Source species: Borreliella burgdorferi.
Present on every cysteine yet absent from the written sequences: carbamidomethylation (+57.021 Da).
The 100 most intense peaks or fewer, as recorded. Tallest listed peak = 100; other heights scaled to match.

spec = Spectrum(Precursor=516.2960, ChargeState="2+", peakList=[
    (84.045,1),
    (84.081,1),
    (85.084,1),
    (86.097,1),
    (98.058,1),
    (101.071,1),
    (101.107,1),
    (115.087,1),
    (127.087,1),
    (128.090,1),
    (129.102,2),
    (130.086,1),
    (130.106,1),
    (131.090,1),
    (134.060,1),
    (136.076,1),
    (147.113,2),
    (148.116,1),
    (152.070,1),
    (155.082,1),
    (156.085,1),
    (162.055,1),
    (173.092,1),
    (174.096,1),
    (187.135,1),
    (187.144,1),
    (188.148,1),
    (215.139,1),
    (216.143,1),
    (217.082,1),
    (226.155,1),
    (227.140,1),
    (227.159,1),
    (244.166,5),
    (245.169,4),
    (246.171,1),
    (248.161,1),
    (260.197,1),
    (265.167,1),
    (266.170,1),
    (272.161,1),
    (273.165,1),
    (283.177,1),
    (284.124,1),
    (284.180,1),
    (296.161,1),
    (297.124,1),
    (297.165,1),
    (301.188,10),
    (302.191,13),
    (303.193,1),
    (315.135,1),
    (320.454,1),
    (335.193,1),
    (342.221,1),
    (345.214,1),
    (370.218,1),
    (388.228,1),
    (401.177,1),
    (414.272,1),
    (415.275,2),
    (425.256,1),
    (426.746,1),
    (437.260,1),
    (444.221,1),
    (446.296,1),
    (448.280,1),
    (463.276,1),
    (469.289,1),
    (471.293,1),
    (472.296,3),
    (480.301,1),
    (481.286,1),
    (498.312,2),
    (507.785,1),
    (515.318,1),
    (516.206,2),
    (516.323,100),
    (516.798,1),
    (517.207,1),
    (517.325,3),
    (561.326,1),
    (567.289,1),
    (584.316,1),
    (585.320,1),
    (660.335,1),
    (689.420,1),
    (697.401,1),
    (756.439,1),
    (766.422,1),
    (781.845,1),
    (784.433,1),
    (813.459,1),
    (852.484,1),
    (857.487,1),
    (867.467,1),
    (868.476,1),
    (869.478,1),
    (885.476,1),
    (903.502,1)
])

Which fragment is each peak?
immonium K-NH3 84.081
immonium K-NH3 isotope 85.084
immonium L/I 86.097
immonium K 101.107
y1-H2O 129.102
y1-NH3 130.086
y1-H2O isotope 130.106
y1-NH3 isotope 131.090
immonium Y 136.076
y1 147.113
y1 isotope 148.116
y2-H2O 226.155
y2-NH3 227.140
y2 244.166
y3-H2O 283.177
y3 301.188
y4 414.272
prec-NH3++ 507.785
a8 857.487
b8-H2O 867.467
b8 885.476

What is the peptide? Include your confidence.
(+42.01)-IIDYAIGPK - 90%

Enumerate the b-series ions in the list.
b8.

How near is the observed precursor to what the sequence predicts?
A theoretical m/z of 516.2922 puts the error at +7.3 ppm.

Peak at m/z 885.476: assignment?
m/z 885.476, ion b8, the first 8 residues (IIDYAIGP), charge 1+.

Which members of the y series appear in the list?
y1, y2, y3 and y4.